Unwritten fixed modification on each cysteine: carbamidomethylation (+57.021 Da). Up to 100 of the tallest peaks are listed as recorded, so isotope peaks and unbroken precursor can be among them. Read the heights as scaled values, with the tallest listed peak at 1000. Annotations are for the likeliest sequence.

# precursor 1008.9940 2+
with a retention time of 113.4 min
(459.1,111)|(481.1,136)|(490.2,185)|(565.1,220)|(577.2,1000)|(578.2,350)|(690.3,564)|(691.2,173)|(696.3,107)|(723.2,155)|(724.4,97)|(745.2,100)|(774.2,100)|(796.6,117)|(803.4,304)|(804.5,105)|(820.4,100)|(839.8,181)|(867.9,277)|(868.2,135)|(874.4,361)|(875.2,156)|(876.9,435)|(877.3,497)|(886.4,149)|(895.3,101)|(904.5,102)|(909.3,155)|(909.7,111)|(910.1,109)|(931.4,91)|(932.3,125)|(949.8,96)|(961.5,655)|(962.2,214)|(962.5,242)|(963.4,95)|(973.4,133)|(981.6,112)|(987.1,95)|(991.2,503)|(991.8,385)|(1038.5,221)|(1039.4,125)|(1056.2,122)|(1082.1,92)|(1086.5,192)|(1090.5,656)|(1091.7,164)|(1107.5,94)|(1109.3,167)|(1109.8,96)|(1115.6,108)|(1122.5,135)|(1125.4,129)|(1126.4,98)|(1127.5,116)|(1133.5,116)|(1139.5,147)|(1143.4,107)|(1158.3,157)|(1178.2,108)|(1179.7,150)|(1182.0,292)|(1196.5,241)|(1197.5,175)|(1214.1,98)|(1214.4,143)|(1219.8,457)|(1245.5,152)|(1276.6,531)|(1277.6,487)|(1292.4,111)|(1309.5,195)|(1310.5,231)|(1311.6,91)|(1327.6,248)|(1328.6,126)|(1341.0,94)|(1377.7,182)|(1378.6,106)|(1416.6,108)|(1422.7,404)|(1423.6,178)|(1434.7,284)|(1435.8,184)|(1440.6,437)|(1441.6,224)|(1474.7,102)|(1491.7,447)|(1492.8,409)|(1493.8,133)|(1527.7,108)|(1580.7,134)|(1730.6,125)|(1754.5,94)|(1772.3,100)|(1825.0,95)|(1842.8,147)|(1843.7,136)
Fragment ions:
y4: 490.2
y5 +S: 577.2
y6 +I: 690.3
y7 +L: 803.4
y8 +A: 874.4
y9 +S: 961.5
y10 +E: 1090.5
y11 +W: 1276.6
y12 +T: 1377.7
y13 +G: 1434.7
y14 +G: 1491.7
y17 2+ +GGF: 877.3
b11: 1143.4
b12 +A: 1214.4
b13 +L: 1327.6
b14 +I: 1440.6
b15 +S: 1527.7
b18 +AMI: 1842.8
y14-NH3: 1474.7
b6-H2O: 565.1
b8-H2O: 723.2
b9-H2O: 909.3
b10-H2O: 1038.5
b11-H2O: 1125.4
b12-H2O: 1196.5
b13-H2O: 1309.5
b16-H2O: 1580.7
y5 13C: 578.2
y6 13C: 691.2
y7 13C: 804.5
y8 13C: 875.2
b10-H2O 13C: 1039.4
y10 13C: 1091.7
b11-H2O 13C: 1126.4
b12-H2O 13C: 1197.5
y11 13C: 1277.6
b13 13C: 1328.6
y12 13C: 1378.6
y13 13C: 1435.8
b14 13C: 1441.6
y14 13C: 1492.8
b18 13C: 1843.7
Proposed peptide: TYGGFGGTWESALISAMIR
Confidence in the match: 99%
Chemical formula: C91H137N23O27S; Monoisotopic mass: 2015.9775 Da; Precursor mass error: -2.0 ppm; Precursor neutral mass: 2015.973 Da; Order not fixed by the main ion series: T1-Y2, G3-F5, A16-I18

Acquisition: In terms of species, the sample is from Rhizobium cf. leguminosarum. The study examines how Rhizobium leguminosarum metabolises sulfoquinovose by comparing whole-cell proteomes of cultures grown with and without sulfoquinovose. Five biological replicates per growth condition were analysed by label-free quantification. The sample: material: whole cell lysate; treatment: sulfoquinovose. Digested with trypsin. Fragmentation by CID; spectra measured on LTQ Orbitrap Elite. Fragment masses are of low resolution, good to about 0.5 m/z.